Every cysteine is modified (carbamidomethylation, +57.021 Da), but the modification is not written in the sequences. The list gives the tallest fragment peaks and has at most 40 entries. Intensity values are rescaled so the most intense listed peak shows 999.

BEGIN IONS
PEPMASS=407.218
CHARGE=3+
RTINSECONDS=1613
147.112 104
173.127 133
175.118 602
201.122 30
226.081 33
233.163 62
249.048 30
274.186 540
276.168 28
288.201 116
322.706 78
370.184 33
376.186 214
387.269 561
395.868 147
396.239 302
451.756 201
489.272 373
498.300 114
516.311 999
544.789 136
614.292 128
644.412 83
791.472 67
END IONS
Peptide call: NQGEFKELVR [99%]
Theoretical neutral mass: 1218.6357 Da
Neutral mass: 1218.632 Da
Ions assigned: y1 at 175.118 | b2-NH3 at 226.081 | y2 at 274.186 | int FK at 276.168 | y5 2+ at 322.706 | y3 at 387.269 | y6 2+ at 396.239 | y7-H2O 2+ at 451.756 | y8 2+ at 489.272 | y4-H2O at 498.300 | y4 at 516.311 | y9-NH3 2+ at 544.789 | y6 at 791.472

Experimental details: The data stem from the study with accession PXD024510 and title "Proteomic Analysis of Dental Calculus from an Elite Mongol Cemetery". organism=Homo sapiens. Sample conditions: material: dental calculus (archaeological); extract: SP3 protein extraction, trypsin digest. Enzymatic digestion was performed using trypsin. Spectra from Q Exactive.